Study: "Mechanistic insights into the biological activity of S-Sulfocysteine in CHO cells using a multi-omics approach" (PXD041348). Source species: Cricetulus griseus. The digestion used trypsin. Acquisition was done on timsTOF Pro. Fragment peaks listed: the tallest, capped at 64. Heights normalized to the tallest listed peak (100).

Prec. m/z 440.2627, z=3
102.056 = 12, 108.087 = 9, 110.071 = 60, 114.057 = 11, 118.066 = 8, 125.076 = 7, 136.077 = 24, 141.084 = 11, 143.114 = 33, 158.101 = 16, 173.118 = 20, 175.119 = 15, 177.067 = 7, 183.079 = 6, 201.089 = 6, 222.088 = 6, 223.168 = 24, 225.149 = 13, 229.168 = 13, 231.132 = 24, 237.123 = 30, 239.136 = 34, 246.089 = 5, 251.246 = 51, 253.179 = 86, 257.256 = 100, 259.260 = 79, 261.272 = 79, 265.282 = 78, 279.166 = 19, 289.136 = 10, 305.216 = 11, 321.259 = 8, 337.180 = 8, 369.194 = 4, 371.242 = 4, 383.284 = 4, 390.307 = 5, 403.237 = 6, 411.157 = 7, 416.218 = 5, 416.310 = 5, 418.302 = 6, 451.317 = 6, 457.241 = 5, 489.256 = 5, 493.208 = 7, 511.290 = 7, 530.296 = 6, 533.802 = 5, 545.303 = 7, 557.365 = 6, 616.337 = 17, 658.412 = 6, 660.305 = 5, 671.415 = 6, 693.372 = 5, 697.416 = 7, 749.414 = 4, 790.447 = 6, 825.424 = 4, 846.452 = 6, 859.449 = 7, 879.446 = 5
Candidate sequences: {"[+304.2071]-LREAAEGLR": "90%"}
Modifications: a TMTpro tag on the N-terminus
Chemical formula: C50[13C]7H100N16[15N]2O17
Monoisotopic mass: 1317.7689 Da
Mass error: -2.0 ppm
Intensity explained: 9%
Cleavages seen: 5 of 8
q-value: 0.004
Measured neutral mass: 1317.766 Da
Residues whose order the peaks leave open: R2-E3, A5-E6, G7-L8
Peak identities:
102.056  Imm-E
173.118  y(3)++
175.119  y(1)+
305.216  cleaved tag
390.307  a(1)+
418.302  b(1)+
457.241  y(4)-NH3+
545.303  y(5)+
557.365  b(2)-NH3+
616.337  y(6)+